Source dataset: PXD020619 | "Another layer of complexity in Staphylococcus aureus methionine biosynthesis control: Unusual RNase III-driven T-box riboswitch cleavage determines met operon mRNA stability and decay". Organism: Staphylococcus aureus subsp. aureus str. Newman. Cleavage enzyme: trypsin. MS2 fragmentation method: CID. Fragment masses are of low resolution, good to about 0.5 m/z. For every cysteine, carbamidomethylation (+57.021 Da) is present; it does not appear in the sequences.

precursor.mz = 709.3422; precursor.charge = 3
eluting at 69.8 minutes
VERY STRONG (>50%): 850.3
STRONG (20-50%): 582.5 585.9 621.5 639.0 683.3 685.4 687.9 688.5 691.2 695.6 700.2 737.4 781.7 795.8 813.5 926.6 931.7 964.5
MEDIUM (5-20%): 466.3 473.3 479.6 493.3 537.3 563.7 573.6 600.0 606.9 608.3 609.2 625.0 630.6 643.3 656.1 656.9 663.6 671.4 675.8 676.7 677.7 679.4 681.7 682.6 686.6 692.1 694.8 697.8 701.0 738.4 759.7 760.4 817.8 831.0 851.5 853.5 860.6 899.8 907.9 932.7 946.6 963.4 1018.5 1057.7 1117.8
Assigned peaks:
466.3: y3
537.3: y4
608.3: y5
737.4: y6
850.3: y7
963.4: y8
781.7: y13^2
931.7: y15^2
621.5: y15^3
582.5: b9^2
639.0: b10^2
695.6: b11^2
831.0: b14^2
738.4: y6 13C
851.5: y7 13C
What it could be: {"TYYHNM(+15.99)VTHLLEAAYQR": "99%"}
Mods: oxidation on M6
Elemental formula: C95H140N26O28S
Theoretical neutral mass: 2125.0051 Da
Precursor mass error: -0.2 ppm
Share of listed intensity explained: 37%
Bonds covered: 8 of 16
Protein match: Oligopeptidase F (pepF, A0A0H3KGB8)
Protein positions: 450-466
Taxon: Staphylococcus aureus
Neutral mass: 2125.005 Da
Residues the ladder does not order: T1-Y2, Y3-H4, N5-H9, Y15-R17